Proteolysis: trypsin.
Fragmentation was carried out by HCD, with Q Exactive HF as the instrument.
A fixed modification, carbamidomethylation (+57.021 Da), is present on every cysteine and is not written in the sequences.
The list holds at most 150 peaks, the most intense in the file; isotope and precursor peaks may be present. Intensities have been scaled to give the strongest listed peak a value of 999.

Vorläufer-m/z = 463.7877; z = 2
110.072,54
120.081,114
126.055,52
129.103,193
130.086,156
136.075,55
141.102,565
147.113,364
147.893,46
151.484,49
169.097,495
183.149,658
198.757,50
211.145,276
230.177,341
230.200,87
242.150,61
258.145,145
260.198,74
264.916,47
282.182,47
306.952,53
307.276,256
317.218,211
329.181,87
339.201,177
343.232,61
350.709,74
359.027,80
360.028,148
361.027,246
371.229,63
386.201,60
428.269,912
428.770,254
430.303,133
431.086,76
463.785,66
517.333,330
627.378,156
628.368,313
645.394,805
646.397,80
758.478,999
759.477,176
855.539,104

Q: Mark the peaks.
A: 147.113 = y1 +K; 260.198 = y2 +I; 317.218 = y3 +G; 430.303 = y4 +L; 517.333 = y5 +S; 645.394 = y6 +Q; 758.478 = y7 +L; 855.539 = y8 +P; 428.269 = y8 2+; 169.097 = b2 +AP; 282.182 = b3 +L; 129.103 = y1-H2O; 130.086 = y1-NH3; 627.378 = y6-H2O; 628.368 = y6-NH3; 371.229 = y7-NH3 2+; 141.102 = a2; 463.785 = precursor 2+; 183.149 = internal-PL-CO; 211.145 = internal-PL; 242.150 = internal-LQ; 258.145 = internal-SLG; 329.181 = internal-LQS; 339.201 = internal-PLQ; 386.201 = internal-QSLG; 428.770 = y8 2+ M+1; 646.397 = y6 M+1; 759.477 = y7 M+1

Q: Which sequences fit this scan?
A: APLQSLGIK
Certainty: secure

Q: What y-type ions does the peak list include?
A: y1, y2, y3, y4, y5, y6, y7 and y8.

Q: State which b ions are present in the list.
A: b2 and b3.